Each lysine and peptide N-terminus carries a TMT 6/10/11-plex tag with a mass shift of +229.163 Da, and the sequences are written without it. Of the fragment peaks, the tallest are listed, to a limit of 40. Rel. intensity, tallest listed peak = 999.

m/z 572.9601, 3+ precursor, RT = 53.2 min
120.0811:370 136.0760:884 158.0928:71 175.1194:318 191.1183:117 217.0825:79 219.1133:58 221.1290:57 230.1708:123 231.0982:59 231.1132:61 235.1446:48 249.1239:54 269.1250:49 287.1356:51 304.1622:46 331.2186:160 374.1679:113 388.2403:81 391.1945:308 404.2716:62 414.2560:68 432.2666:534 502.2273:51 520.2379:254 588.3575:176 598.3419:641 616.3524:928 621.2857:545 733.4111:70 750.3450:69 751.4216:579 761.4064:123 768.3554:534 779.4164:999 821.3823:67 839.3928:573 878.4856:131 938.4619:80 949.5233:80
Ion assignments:
175.12  y1 +R
304.16  y2 +E
391.19  y3 +S
520.24  y4 +E
621.29  y5 +T
768.36  y6 +F
839.39  y7 +A
938.46  y8 +V
331.22  b1 +T
432.27  b2 +T
616.35  b4 +PS
779.42  b5 +Y
878.49  b6 +V
949.52  b7 +A
158.09  y1-NH3
287.14  y2-NH3
374.17  y3-NH3
502.23  y4-H2O
750.35  y6-H2O
821.38  y7-H2O
414.26  b2-H2O
598.34  b4-H2O
761.41  b5-H2O
404.27  a2
588.36  a4
751.42  a5
191.12  internal AF-CO
217.08  internal ES
219.11  internal AF
221.13  internal FT-CO
231.10  internal TE
231.11  internal FT-H2O
249.12  internal FT
120.08  imm(F)
136.08  imm(Y)
230.17  cleaved tag
Candidates:
  TTPSYVAFTESER [firm]
Formula: C73[13C]4H118N17[15N]O26 | Precursor error: +0.9 ppm | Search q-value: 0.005 | Residues whose order the peaks leave open: P3-S4

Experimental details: organism=Drosophila melanogaster. Recorded for this sample: run type: fraction series; strain: w1118; material: thorax (skeletal muscle), male; mixed conditions: age 1 week and 8 weeks; fraction: 13. The digestion used trypsin. Fragment spectra were generated by HCD and measured on Orbitrap Fusion.